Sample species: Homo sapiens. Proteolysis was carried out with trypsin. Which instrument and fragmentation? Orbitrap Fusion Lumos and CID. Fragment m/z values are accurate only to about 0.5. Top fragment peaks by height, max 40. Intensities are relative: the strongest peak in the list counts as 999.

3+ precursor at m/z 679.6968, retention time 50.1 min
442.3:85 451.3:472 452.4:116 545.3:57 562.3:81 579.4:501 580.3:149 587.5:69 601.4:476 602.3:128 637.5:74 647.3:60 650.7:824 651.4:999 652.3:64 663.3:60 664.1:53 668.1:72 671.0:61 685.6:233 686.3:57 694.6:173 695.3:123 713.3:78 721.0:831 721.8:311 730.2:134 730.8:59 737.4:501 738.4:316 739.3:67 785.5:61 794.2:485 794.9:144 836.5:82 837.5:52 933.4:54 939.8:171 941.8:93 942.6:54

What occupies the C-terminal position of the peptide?
K, that is, lysine.

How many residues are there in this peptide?
A total of 13 residues.

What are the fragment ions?
442.3 → b1
451.3 → y1
452.4 → y1 isotope
562.3 → y2-NH3
579.4 → y2
580.3 → y2 isotope
601.4 → b8²⁺
650.7 → b9²⁺
685.6 → b10-H2O²⁺
694.6 → b10²⁺
695.3 → b4-H2O
713.3 → b4
721.0 → b11-H2O²⁺
730.2 → b11²⁺
737.4 → y4
794.2 → b12²⁺
836.5 → y5
837.5 → y5 isotope

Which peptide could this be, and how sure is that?
1) (tmtpro)-HPSSPEC(mmts)LVSAQK(tmtpro) | near certain

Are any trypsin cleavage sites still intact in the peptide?
Zero.

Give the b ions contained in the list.
b1, b4, b8, b9, b10, b11 and b12.